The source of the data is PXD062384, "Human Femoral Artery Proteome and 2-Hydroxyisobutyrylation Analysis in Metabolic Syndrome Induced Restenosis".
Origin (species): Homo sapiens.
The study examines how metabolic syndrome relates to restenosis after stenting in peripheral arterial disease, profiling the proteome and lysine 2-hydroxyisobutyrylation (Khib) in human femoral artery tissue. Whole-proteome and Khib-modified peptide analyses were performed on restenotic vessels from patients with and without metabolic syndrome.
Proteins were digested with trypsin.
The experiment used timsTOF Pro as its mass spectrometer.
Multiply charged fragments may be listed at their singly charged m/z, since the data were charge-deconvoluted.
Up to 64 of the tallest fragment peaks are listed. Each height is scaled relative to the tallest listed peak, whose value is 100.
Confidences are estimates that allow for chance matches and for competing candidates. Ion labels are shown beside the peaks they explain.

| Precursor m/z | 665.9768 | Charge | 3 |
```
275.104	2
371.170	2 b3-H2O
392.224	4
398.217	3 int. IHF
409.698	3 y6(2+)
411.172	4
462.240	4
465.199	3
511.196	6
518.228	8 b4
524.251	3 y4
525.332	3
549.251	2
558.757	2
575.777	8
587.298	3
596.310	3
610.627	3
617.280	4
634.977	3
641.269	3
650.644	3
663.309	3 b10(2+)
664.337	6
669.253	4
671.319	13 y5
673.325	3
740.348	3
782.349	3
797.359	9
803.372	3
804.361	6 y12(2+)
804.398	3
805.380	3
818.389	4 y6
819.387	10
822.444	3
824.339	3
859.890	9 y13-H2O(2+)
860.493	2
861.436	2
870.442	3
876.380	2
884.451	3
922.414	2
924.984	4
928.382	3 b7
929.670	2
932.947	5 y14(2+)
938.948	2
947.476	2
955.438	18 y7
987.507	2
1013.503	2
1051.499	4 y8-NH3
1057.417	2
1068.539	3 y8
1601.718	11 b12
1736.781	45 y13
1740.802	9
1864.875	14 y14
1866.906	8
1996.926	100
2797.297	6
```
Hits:
#1 MKEESWHIHFFEYGR [0.99]
Formula: C93H126N24O24S; Cleavages seen: 10 of 14; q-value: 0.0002; Species: Homo sapiens; Order not fixed by the main ion series: S5-H7, Y13-R15